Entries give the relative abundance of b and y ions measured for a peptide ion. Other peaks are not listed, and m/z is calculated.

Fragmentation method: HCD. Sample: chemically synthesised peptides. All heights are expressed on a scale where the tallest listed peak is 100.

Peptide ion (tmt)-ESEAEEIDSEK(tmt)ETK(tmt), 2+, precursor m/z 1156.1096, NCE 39
> 359.213,83 [b1]
> 376.276,60 [y1]
> 446.245,43 [b2]
> 477.323,71 [y2]
> 575.287,97 [b3]
> 606.366,32 [y3]
> 646.325,56 [b4]
> 647.866,10 [y7^2+]
> 704.408,19 [y8^2+]
> 768.930,12 [y9^2+]
> 775.367,65 [b5]
> 833.451,10 [y10^2+]
> 853.430,22 [b11^2+]
> 868.970,7 [y11^2+]
> 904.410,100 [b6]
> 917.952,22 [b12^2+]
> 963.624,49 [y4]
> 968.475,16 [b13^2+]
> 977.007,25 [y13^2+]
> 1017.494,26 [b7]
> 1132.521,83 [b8]
> 1179.698,84 [y6]
> 1219.553,8 [b9]
> 1294.725,31 [y7]
> 1348.595,13 [b10]
> 1407.810,12 [y8]
> 1536.852,10 [y9]
> 1736.932,8 [y11]

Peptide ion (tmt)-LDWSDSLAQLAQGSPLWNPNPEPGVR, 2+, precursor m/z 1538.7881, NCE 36
> 175.119,22 [y1]
> 343.254,23 [b1]
> 428.262,94 [y4]
> 458.281,100 [b2]
> 644.361,22 [b3]
> 654.357,44 [y6]
> 731.393,15 [b4]
> 768.400,11 [y7]
> 846.419,98 [b5]
> 865.453,99 [y8]
> 933.452,42 [b6]
> 979.496,44 [y9]
> 980.505,9 [y18^2+]
> 1046.536,42 [b7]
> 1117.573,49 [b8]
> 1165.575,14 [y10]
> 1245.631,48 [b9]
> 1358.715,28 [b10]
> 1375.712,38 [y12]
> 1429.752,12 [b11]
> 1462.744,9 [y13]
> 1519.765,15 [y14]
> 1831.945,10 [y17]

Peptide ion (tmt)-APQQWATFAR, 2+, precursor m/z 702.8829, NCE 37
> 175.119,41 [y1]
> 246.156,6 [y2]
> 301.207,87 [b1]
> 376.198,8 [y6^2+]
> 393.224,7 [y3]
> 398.260,3 [b2]
> 494.272,9 [y4]
> 526.319,18 [b3]
> 552.783,6 [y9^2+]
> 565.309,14 [y5]
> 654.377,44 [b4]
> 751.389,17 [y6]
> 840.457,13 [b5]
> 879.447,18 [y7]
> 911.494,14 [b6]
> 1007.506,7 [y8]
> 1012.541,11 [b7]
> 1104.558,100 [y9]
> 1159.610,5 [b8]

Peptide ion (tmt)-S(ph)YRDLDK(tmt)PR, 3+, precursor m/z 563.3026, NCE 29
> 175.119,11 [y1]
> 272.172,11 [y2]
> 315.218,100 [y3^2+]
> 358.670,5 [b3^2+]
> 372.732,4 [y4^2+]
> 397.169,7 [b1]
> 416.184,2 [b4^2+]
> 429.274,83 [y5^2+]
> 486.787,13 [y6^2+]
> 564.838,2 [y7^2+]
> 629.430,11 [y3]
> 646.370,14 [y8^2+]
> 757.394,2 [b8^2+]
> 831.360,10 [b4]
> 857.541,3 [y5]
> 1059.471,6 [b6]

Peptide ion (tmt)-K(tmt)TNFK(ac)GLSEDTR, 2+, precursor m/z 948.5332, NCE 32
> 175.119,8 [y1]
> 276.167,100 [y2]
> 391.194,5 [y3]
> 520.236,1 [y4]
> 587.428,13 [b1]
> 588.861,7 [b6^2+]
> 607.268,2 [y5]
> 645.403,5 [b7^2+]
> 688.476,3 [b2]
> 688.919,3 [b8^2+]
> 753.440,3 [b9^2+]
> 777.374,5 [y7]
> 802.519,4 [b3]
> 810.953,8 [b10^2+]
> 861.477,4 [b11^2+]
> 949.587,5 [b4]
> 1094.548,2 [y9]
> 1119.693,6 [b5]
> 1176.714,4 [b6]
> 1208.591,3 [y10]
> 1289.798,4 [b7]
> 1309.638,7 [y11]
> 1505.873,2 [b9]
> 1620.900,19 [b10]